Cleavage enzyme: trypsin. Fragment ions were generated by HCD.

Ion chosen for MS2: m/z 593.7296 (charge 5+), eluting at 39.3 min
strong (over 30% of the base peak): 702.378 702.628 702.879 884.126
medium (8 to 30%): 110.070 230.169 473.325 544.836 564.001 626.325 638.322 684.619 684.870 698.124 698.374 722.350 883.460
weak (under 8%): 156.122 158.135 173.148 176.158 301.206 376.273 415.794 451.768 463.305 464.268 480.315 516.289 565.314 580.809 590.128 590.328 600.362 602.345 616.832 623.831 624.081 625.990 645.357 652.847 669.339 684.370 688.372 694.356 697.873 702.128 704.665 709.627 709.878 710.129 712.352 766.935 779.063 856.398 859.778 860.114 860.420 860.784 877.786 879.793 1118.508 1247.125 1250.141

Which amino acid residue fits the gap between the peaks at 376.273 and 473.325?
The two peaks differ by 97.052; this matches proline (P), residue mass 97.053.

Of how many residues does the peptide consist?
Number of residues: 15.

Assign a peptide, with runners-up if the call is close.
(tmt)-GEK(tmt)EEEDK(tmt)EDEEK(tmt)PK(tmt) 0.99

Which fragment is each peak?
376.27 [y1] | 473.33 [y2] | 415.79 [y3^2+] | 480.32 [y4^2+] | 544.84 [y5^2+] | 602.35 [y6^2+] | 564.00 [y8^3+] | 645.36 [y10^3+] | 688.37 [y11^3+] | 451.77 [b4^2+] | 516.29 [b5^2+] | 580.81 [b6^2+] | 638.32 [b7^2+] | 626.33 [b10^3+] | 669.34 [b11^3+] | 712.35 [b12^3+] | 590.13 [precursor-H2O^5+] | 590.33 [precursor-NH3^5+] | 230.17 [cleaved tag]

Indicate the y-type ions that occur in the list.
y1, y2, y3, y4, y5, y6, y8, y10 and y11.

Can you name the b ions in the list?
b4, b5, b6, b7, b10, b11 and b12.

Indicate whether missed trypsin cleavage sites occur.
No cut occurred after K3 and K8, so the count is 2.